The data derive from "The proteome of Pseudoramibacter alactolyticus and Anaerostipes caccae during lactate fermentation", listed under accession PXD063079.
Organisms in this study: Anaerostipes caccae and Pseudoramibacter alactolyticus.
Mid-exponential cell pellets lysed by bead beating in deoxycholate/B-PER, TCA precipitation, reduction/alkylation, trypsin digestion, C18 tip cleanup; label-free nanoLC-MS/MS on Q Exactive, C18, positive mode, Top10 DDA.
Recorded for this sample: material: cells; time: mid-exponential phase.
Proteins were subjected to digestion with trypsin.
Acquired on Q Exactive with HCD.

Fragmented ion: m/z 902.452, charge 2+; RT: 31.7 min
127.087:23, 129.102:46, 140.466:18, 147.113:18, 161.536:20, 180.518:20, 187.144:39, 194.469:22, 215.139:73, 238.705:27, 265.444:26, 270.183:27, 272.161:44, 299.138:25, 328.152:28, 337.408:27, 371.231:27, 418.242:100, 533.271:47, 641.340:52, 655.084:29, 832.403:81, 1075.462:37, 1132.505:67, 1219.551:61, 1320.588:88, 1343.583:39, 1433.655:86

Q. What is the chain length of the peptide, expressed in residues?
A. Number of residues: 19.

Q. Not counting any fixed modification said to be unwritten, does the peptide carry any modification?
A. Yes, list deamidation on N15.

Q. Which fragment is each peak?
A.
- 418.242: y4+
- 533.271: y5+ +N[Deamidated]
- 832.403: y8+ +PAM
- 1132.505: y12+
- 1219.551: y13+ +S
- 1320.588: y14+ +T
- 1433.655: y15+ +L
- 215.139: b2+ +TI
- 272.161: b3+ +G
- 371.231: b4+ +V
- 187.144: a2+
- 270.183: internal-IGV

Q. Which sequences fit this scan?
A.
1) TIGVLTSGGDAPAMN[Deamidated]AATR (confidence 0.99)

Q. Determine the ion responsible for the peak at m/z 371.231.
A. mz=371.231; ion=b4+; description=the first 4 residues (TIGV), charge 1+

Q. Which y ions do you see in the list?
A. y4, y5, y8, y12, y13, y14 and y15.

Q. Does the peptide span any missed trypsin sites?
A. No missed cleavages.